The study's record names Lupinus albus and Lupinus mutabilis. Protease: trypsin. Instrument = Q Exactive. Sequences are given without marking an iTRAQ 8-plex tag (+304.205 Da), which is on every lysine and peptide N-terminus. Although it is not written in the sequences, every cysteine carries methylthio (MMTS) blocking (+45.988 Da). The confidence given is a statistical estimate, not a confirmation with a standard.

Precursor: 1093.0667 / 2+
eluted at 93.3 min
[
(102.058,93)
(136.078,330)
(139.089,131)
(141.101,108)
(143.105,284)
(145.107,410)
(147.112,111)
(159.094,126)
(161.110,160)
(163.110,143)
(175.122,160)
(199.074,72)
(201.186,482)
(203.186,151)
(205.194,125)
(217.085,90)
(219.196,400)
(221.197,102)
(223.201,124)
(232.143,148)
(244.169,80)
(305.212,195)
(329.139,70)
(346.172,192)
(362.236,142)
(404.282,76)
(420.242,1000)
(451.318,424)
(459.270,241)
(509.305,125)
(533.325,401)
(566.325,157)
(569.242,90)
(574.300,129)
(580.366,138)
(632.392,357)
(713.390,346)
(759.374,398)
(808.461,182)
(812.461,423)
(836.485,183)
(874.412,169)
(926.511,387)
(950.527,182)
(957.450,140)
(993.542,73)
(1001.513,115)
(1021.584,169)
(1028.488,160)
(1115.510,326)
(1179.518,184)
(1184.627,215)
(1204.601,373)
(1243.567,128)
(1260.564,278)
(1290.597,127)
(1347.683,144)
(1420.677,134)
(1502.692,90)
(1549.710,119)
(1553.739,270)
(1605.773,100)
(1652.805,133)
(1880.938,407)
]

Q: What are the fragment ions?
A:
  451.318 y1 +K
  580.366 y2 +E
  1001.513 y5 +YEE
  1553.739 y10
  1652.805 y11 +V
  420.242 b1 +D
  533.325 b2 +I
  632.392 b3 +V
  836.485 b5 +GF
  950.527 b6 +N
  1184.627 b8 +AY
  1347.683 b9 +Y
  1605.773 b11 +EE
  136.078 imm(Y)
  305.212 cleaved tag

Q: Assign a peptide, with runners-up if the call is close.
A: DIVGFNAYYEEEK [0.99]

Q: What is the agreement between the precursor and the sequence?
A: The m/z calculates to 1093.0673, so the error is -0.5 ppm.

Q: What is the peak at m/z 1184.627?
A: At m/z 1184.627: b8, corresponding to the first 8 residues (DIVGFNAY), charge 1+.

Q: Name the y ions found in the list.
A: y1, y2, y5, y10 and y11.

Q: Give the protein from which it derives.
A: Putative 2,3-dimethylmalate lyase (Lalb_Chr04g0257271, A0A6A4QPM4, Lupinus albus), residues 349 to 361; number of other genes with the same peptide: 1.